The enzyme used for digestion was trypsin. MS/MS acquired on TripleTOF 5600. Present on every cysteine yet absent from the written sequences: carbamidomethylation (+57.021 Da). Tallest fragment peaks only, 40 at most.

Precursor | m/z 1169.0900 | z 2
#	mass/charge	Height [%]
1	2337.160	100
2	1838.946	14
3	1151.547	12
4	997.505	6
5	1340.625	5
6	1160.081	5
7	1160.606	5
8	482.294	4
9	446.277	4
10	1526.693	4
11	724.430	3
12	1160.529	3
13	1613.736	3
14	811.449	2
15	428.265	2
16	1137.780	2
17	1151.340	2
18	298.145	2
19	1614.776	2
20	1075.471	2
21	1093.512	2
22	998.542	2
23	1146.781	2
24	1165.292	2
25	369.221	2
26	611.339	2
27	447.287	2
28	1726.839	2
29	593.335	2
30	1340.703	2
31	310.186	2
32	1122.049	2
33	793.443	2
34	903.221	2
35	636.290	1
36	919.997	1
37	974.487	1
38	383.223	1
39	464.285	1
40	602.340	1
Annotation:
1340.625 → y10
1526.693 → y12 +GE
1613.736 → y13 +S
1726.839 → y14 +L
611.339 → b6
724.430 → b7 +L
811.449 → b8 +S
997.505 → b10 +GE
593.335 → b6-18
793.443 → b8-18
1160.081 → precursor-18^2+
2337.160 → precursor
Sequence: IPAESLLSGEPVEDWYQLYK
ID confidence: weak
Precursor neutral mass: 2336.165 Da